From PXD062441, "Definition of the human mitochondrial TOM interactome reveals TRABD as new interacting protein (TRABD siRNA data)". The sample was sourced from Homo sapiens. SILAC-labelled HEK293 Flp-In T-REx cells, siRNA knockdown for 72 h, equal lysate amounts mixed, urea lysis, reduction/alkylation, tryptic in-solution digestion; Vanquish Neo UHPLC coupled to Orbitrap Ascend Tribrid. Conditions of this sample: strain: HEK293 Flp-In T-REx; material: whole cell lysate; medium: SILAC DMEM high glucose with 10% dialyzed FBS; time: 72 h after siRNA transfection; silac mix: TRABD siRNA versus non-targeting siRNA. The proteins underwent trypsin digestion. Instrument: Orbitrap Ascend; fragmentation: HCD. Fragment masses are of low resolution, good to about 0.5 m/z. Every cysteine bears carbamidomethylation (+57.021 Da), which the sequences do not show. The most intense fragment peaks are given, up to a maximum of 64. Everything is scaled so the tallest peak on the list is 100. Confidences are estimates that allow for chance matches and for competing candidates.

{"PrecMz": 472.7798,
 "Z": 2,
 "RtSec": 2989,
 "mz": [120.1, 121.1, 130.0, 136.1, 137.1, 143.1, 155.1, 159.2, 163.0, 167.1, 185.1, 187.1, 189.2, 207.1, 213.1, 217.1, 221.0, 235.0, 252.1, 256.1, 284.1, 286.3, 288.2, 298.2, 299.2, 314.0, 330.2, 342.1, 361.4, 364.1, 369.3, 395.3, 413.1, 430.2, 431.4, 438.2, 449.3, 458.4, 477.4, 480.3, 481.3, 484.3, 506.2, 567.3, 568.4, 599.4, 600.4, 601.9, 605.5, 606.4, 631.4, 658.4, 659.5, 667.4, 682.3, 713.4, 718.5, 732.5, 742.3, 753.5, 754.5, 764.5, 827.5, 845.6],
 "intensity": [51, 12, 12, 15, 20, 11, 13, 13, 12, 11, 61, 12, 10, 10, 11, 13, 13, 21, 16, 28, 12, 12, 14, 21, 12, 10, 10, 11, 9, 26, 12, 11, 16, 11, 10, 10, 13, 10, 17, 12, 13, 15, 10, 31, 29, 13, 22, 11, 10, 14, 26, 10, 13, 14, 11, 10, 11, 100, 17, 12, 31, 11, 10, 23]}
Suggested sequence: VLTFDLTK[Label:13C(6)15N(2)] [near certain]
Modifications: a heavy SILAC label on K8
Formula: C38[13C]6H73N7[15N]2O13
Theoretical neutral mass: 943.5470 Da
Share of listed intensity explained: 35%
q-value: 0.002
Organism: Homo sapiens
Precursor neutral mass: 943.545 Da
Fragment annotation: {"732.5": "y6", "185.1": "a2", "120.1": "immonium F", "256.1": "y2", "631.4": "y5", "845.6": "y7", "137.1": "y1-H2O", "484.3": "y4", "155.1": "y1", "369.3": "y3", "286.3": "a3", "213.1": "b2", "827.5": "y7-H2O"}